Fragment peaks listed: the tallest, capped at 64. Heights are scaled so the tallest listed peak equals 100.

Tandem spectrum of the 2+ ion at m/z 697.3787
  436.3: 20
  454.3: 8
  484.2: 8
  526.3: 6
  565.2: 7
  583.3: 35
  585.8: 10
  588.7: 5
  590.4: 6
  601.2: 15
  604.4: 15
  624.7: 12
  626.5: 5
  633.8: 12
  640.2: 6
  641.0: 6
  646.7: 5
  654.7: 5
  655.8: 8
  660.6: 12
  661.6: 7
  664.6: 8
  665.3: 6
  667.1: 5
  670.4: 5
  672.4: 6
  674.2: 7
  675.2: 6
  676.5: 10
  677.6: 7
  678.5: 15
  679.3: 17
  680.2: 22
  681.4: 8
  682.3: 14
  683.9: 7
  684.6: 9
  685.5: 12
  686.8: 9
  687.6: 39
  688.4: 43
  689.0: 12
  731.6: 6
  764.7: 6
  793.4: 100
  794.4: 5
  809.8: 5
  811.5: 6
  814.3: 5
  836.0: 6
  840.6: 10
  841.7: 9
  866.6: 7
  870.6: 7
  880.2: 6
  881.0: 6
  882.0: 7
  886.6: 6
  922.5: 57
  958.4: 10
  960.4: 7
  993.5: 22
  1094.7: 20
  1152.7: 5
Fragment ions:
  793.4 y6+
  922.5 y7+
  688.4 precursor-H2O++
  583.3 y4+
  993.5 y8+
  436.3 y3+
  1094.7 y9+
  679.3 y5-NH3+
  678.5 y5-H2O+
  601.2 b6+
  604.4 y10++
  958.4 b9+
  454.3 b5-H2O+
  565.2 y4-H2O+
  811.5 b8+
  794.4 y6+ 13C
  670.4 a7+
Top hit: VSITAEPLFFNR, probability 99%
Modifications: none | Formula: C65H100N16O18 | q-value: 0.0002 | Measured neutral mass: 1392.743 Da

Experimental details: The study's record names Bathymodiolus thermophilus and Bathymodiolus azoricus. Protease: trypsin. Fragments were measured at unit resolution, so match them within 0.5 m/z.